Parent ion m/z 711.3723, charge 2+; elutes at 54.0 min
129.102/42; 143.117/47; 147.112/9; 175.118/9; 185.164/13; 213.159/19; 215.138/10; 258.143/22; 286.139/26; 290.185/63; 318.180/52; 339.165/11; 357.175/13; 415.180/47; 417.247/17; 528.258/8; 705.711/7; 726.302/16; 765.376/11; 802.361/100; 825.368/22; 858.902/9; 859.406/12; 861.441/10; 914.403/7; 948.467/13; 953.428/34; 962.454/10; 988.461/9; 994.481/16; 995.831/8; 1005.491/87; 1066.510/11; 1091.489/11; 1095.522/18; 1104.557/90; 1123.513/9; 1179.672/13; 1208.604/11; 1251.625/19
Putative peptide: [+57.0215]-IFVGSNATGTELR (moderate)
Precursor neutral mass: 1420.730 Da
Peak annotations:
175.118  y1
861.441  y8
948.467  y9
1104.557  y11
1251.625  y12
318.180  b2
417.247  b3
1005.491  b10
988.461  b10-NH3
143.117  a1
290.185  a2

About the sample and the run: Sample organism: Homo sapiens. Digestion enzyme: trypsin. How were the spectra acquired? On Orbitrap Fusion Lumos, using HCD.